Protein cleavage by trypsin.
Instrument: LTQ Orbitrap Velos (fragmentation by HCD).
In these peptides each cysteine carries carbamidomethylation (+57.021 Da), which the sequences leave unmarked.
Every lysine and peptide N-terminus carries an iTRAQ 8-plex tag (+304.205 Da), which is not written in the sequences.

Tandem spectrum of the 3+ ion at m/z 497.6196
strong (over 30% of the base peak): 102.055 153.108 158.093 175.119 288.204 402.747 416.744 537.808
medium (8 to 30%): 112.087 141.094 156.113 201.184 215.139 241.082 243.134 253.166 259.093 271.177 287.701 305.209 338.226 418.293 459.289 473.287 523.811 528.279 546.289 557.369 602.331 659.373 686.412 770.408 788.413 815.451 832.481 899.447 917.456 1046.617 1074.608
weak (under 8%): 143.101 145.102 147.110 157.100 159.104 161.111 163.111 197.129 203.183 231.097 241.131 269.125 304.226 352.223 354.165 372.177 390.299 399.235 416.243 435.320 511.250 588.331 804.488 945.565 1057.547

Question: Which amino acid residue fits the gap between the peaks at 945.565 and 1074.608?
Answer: The gap equals 129.043 and corresponds to glutamate (E), which has a residue mass of 129.043.

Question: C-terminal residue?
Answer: Arginine [R].

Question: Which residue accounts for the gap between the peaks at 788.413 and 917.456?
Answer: The interval measures 129.043 and matches glutamate (E), residue mass 129.043.

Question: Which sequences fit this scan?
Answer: LREEIEELR
Confidence: high
Could also be: none

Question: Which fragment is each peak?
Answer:
* 175.119 = y1
* 288.204 = y2
* 416.744 = b4²⁺
* 102.055 = imm E
* 537.808 = b6²⁺
* 158.093 = y1-NH3
* 418.293 = b1
* 271.177 = y2-NH3
* 546.289 = y4
* 659.373 = y5
* 112.087 = imm R-NH3
* 473.287 = b5²⁺
* 557.369 = b2-NH3
* 259.093 = EE internal
* 832.481 = b4
* 917.456 = y7
* 686.412 = b3-NH3
* 287.701 = b2²⁺
* 770.408 = y6-H2O
* 215.139 = EI-CO internal
* 815.451 = b4-NH3
* 241.082 = EE-H2O internal
* 602.331 = b7²⁺
* 243.134 = EI internal
* 788.413 = y6
* 528.279 = y4-H2O
* 899.447 = y7-H2O
* 1074.608 = b6
* 305.209 = intact tag
* 1046.617 = a6
* 352.223 = b3²⁺
* 804.488 = a4
* 372.177 = EEI internal
* 354.165 = EEI-H2O internal
* 390.299 = a1
* 231.097 = EE-CO internal
* 945.565 = b5
* 399.235 = y3-H2O

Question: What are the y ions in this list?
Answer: y1, y2, y4, y5, y6 and y7.

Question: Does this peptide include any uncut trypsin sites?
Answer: n = 1; after R2.